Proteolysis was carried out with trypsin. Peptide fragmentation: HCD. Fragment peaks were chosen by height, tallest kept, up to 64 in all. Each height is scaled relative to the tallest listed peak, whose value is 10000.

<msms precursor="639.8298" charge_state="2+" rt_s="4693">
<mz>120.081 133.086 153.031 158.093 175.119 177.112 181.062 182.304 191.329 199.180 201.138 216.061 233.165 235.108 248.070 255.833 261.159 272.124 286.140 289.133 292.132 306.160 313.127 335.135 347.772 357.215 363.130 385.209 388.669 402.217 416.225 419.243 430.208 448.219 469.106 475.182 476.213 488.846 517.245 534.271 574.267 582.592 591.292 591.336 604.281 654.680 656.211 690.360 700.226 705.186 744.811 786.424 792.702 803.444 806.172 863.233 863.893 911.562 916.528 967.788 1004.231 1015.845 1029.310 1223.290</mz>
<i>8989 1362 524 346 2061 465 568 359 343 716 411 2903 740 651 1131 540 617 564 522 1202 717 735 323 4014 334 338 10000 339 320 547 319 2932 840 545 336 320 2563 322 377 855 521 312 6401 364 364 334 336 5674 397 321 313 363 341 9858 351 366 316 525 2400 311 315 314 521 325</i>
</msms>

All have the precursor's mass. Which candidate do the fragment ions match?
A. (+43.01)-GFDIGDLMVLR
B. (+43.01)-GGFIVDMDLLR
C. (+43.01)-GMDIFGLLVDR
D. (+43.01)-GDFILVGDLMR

(+43.01)-GDFILVGDLMR, listed as D.

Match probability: 0.99
Peak identities: y1 at 175.12; y2 at 306.16; y3 at 419.24; y4 at 534.27; y5 at 591.29; y6 at 690.36; y7 at 803.44; y8 at 916.53; b2 at 216.06; b3 at 363.13; b4 at 476.21; y1-NH3 at 158.09; y2-NH3 at 289.13; y3-NH3 at 402.22; y4-NH3 at 517.25; y5-NH3 at 574.27; y7-NH3 at 786.42; a3 at 335.14; a4 at 448.22; FI-CO internal at 233.17; FI internal at 261.16; VGD internal at 272.12; GDL internal at 286.14; LVGD internal at 385.21; immonium F at 120.08